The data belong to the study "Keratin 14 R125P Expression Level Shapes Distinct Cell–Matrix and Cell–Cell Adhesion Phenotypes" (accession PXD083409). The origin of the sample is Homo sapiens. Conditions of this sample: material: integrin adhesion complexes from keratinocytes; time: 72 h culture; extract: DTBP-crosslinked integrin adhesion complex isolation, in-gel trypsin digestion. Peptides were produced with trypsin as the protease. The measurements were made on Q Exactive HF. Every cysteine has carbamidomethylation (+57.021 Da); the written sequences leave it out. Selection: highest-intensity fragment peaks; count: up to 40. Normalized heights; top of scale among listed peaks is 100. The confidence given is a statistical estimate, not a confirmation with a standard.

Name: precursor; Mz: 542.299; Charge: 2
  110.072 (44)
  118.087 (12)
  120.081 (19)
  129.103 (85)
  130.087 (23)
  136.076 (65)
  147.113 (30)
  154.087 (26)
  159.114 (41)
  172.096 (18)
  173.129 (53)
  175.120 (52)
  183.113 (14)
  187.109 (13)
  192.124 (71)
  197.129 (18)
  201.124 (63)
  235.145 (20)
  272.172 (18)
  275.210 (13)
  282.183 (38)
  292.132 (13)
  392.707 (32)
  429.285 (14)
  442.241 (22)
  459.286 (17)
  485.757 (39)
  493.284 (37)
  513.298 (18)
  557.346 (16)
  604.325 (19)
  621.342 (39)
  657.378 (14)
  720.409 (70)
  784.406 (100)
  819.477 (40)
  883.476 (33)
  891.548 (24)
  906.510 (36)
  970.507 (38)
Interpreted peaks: 147.113 [y1], 275.210 [y2], 493.284 [y4], 621.342 [y5], 784.406 [y6], 392.707 [y6^2+], 883.476 [y7], 442.241 [y7^2+], 970.507 [y8], 485.757 [y8^2+], 201.124 [b2], 129.103 [y1-H2O], 130.087 [y1-NH3], 429.285 [y4-CH4SO], 557.346 [y5-CH4SO], 720.409 [y6-CH4SO], 819.477 [y7-CH4SO], 906.510 [y8-CH4SO], 183.113 [b2-H2O], 282.183 [b3-H2O], 173.129 [a2], 159.114 [int SV-CO], 187.109 [int SV], 292.132 [int YQ], 136.076 [Y immonium]
Leading candidate: LSVYQAM[+15.9949]KK
Assignment confidence: confident, 99%
Next best: n/a
Modifications: oxidation on M7
Calculated monoisotopic mass: 1082.5794 Da
Share of listed intensity explained: 71%
Bonds covered: 7 of 8
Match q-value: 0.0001
Protein's organism: Homo sapiens
Measured neutral mass: 1082.583 Da